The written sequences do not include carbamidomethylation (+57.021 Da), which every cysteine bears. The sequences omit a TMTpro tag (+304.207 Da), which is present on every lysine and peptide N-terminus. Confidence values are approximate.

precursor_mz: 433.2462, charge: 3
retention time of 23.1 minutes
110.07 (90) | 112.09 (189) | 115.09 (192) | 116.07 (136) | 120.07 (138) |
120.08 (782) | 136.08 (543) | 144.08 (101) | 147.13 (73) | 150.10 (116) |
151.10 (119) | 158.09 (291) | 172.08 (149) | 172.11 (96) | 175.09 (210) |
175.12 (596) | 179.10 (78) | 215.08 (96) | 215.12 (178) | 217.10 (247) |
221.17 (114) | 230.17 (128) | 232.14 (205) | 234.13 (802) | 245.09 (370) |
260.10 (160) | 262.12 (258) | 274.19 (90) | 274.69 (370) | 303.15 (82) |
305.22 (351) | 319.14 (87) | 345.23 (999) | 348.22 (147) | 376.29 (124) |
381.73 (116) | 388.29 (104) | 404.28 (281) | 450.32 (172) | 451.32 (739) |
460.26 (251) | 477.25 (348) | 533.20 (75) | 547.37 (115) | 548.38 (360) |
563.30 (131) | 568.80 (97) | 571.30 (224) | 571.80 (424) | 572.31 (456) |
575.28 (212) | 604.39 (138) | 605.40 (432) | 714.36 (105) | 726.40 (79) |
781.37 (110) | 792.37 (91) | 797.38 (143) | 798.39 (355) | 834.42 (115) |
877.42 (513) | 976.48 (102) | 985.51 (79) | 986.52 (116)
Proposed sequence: VYRDDIGR
Confidence: 0.99
Mods: only the fixed ones; Elemental formula: C50[13C]7H93N15[15N]2O17; Calculated mass: 1296.7111 Da; Explained intensity: 34%; Bond coverage: 6 of 7; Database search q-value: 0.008; Source protein: AP-2 complex subunit mu (Ap2m1, P84091); Residues: 19-26; Taxon: Mus musculus
Identified fragments: 175.12 (y1+); 232.14 (y2+); 345.23 (y3+); 460.26 (y4+); 575.28 (y5+); 404.28 (b1+); 477.25 (b5++); 158.09 (y1-NH3+); 215.12 (y2-NH3+); 714.36 (y6-NH3+); 877.42 (y7-NH3+); 376.29 (a1+); 112.09 (immonium R-NH3); 136.08 (immonium Y); 305.22 (tag ion)

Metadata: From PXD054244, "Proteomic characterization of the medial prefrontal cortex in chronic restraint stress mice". Sample: Mus musculus. Recorded for this sample: material: medial prefrontal cortex. The peptides result from digestion with trypsin. Instrument = Orbitrap Fusion Lumos.